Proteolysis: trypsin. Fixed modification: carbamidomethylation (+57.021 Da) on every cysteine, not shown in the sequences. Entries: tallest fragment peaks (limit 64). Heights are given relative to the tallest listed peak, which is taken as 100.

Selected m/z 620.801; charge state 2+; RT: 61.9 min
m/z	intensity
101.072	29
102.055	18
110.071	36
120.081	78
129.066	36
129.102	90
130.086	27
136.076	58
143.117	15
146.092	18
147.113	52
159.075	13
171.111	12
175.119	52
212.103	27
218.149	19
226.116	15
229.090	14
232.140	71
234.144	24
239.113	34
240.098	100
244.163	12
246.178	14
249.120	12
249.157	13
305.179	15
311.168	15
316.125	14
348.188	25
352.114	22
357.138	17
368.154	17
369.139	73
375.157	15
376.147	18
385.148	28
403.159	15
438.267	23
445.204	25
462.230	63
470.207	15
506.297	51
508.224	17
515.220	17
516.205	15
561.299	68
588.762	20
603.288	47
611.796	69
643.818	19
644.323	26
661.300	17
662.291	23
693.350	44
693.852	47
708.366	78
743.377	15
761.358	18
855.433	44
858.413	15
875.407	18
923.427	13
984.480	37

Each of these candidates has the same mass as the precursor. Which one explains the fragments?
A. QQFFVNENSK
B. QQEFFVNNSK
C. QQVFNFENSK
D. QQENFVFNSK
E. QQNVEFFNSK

Answer: B
Matching b and y ions: 4 for A, 8 for B, 4 for C, 5 for D and 4 for E.

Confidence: 0.99
Fragment matches: 147.113 (y1); 234.144 (y2); 348.188 (y3); 462.230 (y4); 561.299 (y5); 708.366 (y6); 855.433 (y7); 984.480 (y8); 129.102 (y1-H2O); 130.086 (y1-NH3); 445.204 (y4-NH3); 239.113 (b2-H2O); 240.098 (b2-NH3); 368.154 (b3-H2O); 369.139 (b3-NH3); 515.220 (b4-H2O); 516.205 (b4-NH3); 662.291 (b5-H2O); 761.358 (b6-H2O); 875.407 (b7-H2O); 101.072 (a1); 611.796 (prec-H2O++); 316.125 (internal NNS); 102.055 (imm. E); 120.081 (imm. F)